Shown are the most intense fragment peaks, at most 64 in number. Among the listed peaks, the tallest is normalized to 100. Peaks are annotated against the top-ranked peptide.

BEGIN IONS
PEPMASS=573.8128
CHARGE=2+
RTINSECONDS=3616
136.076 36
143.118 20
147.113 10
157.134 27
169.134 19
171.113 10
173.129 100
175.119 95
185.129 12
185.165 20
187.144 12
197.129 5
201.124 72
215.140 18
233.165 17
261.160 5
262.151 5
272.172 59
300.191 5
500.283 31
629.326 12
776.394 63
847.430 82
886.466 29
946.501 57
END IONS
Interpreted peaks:
ion	m/z
y(1)	175.119
y(2)	272.172
y(4)	500.283
y(5)	629.326
y(6)	776.394
y(7)	847.430
y(8)	946.501
b(2)	201.124
b(3)	300.191
a(2)	173.129
internal VA-CO	143.118
internal VA	171.113
Leading candidate: SIVAFEVQ(+0.98)PR (confidence 98%)
Mods: deamidation on Q8; Molecular formula: C52H83N13O16; Calculated mass: 1145.6081 Da; Precursor error: +2.6 ppm; Backbone bonds with an ion: 7 of 9; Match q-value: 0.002; Observed mass: 1145.611 Da

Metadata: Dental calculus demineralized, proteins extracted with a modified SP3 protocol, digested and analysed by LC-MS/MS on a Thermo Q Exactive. Recorded for this sample: organism: Homo sapiens (ancient); material: dental calculus; extract: demineralized, SP3 protein extraction. Enzymatic digestion was performed using trypsin. Spectra from Q Exactive.